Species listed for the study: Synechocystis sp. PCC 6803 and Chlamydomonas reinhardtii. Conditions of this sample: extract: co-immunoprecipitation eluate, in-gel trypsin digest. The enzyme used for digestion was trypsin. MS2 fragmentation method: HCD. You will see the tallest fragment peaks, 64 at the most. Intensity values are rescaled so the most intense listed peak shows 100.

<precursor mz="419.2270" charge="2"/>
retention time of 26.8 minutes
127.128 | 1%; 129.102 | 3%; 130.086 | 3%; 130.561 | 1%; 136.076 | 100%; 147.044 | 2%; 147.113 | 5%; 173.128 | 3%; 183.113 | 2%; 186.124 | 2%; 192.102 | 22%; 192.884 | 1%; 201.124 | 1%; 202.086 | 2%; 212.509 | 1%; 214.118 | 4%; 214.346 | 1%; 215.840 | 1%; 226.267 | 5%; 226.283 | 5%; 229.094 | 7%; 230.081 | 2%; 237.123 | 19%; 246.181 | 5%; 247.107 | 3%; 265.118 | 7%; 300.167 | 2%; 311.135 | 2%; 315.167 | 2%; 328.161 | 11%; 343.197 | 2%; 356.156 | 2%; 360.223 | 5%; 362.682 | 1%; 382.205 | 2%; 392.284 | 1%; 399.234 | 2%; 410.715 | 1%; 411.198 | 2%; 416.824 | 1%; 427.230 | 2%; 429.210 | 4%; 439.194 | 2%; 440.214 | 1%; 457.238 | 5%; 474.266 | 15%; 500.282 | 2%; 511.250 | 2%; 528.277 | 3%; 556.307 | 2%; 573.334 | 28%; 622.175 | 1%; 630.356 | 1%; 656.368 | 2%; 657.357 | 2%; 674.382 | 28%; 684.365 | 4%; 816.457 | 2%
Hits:
  YTVNNVK | 0.99
PTMs: none | Mass error: +0.3 ppm | Share of listed intensity explained: 78% | From protein: Uncharacterized protein (CHLRE_06g289550v5, A8J2G4) | Species: Chlamydomonas reinhardtii | Observed mass: 836.439 Da | Order not shown by the fragments: none
Annotation: 147.113 [y1] | 246.181 [y2] | 360.223 [y3] | 474.266 [y4] | 573.334 [y5] | 674.382 [y6] | 265.118 [b2] | 129.102 [y1-H2O] | 130.086 [y1-NH3] | 343.197 [y3-NH3] | 457.238 [y4-NH3] | 556.307 [y5-NH3] | 656.368 [y6-H2O] | 657.357 [y6-NH3] | 247.107 [b2-H2O] | 237.123 [a2] | 410.715 [p-NH3²⁺] | 173.128 [TV-CO internal] | 183.113 [TV-H2O internal] | 186.124 [VN-CO internal] | 201.124 [TV internal] | 214.118 [VN internal] | 229.094 [NN internal] | 315.167 [TVN internal] | 328.161 [VNN internal] | 427.230 [VNNV internal] | 429.210 [TVNN internal] | 136.076 [imm(Y)]